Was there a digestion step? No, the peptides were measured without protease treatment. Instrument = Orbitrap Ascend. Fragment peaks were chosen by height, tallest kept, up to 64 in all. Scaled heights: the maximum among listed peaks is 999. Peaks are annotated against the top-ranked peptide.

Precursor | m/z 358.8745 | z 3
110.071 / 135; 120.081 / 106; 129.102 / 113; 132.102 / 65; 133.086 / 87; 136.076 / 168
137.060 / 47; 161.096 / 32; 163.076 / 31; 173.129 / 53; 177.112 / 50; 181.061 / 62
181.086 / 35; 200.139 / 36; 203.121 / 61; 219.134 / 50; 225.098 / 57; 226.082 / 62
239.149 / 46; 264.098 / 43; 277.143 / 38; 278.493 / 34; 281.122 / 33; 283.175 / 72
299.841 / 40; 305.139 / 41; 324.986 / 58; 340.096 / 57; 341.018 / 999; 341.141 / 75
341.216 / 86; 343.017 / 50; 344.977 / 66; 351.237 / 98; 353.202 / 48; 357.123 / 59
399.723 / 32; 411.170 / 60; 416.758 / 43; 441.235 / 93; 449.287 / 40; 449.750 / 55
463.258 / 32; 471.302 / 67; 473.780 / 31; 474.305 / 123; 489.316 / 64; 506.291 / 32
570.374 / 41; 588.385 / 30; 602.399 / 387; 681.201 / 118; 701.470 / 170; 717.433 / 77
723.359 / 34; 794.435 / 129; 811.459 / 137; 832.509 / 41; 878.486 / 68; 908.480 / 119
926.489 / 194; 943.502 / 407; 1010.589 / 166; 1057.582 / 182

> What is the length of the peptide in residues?
It has 9 residues.

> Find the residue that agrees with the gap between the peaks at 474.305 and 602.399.
Spacing 128.094 -> lysine (K), residue mass 128.095.

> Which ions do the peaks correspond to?
132.102 (y1 +I), 219.134 (y2 +S), 474.305 (y4 +RV), 602.399 (y5 +K), 701.470 (y6 +V), 351.237 (y6++), 832.509 (y7 +M), 416.758 (y7++), 473.780 (y8++ +N), 225.098 (b2-H2O), 226.082 (b2-NH3), 357.123 (b3-NH3), 926.489 (b8-NH3), 463.258 (b8-H2O++), 353.202 (prec-NH3+++), 471.302 (internal KRVS)

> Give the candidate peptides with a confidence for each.
QNMVKRVSI - 99%